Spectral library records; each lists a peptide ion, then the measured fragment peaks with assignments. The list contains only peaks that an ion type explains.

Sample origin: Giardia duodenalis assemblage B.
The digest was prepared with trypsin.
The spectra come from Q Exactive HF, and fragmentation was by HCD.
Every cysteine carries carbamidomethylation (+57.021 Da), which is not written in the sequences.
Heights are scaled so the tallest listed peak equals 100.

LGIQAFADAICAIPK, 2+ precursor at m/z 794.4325
120.081|32 = imm. F
129.102|19 = y1-18
133.043|6 = imm. C(cam)
143.118|12 = a2
147.113|15 = y1
171.113|21 = b2
172.108|7 = int QA-28
200.103|12 = int QA
226.156|12 = y2-18
232.076|6 = int CA
242.150|29 = int IQ
244.165|100 = y2
258.109|6 = int ADA
284.197|16 = b3
299.171|24 = int GIQ
313.188|7 = int IQA
334.139|6 = int FAD
345.158|14 = int AIC
347.173|6 = int QAF
357.251|10 = y3
370.208|21 = int GIQA
405.177|8 = int AFAD
412.256|11 = b4
416.196|9 = int AICA
428.289|6 = y4
455.297|6 = a5
483.294|8 = b5
588.319|22 = y5
643.831|10 = y12-18(2+)
644.322|7 = y12-17(2+)
701.402|10 = b7
772.440|18 = y7
887.463|32 = b9
958.502|32 = y9
1105.569|43 = y10
1176.608|38 = y11
1287.649|12 = y12-17
1304.660|10 = y12
Est. probability: 0.99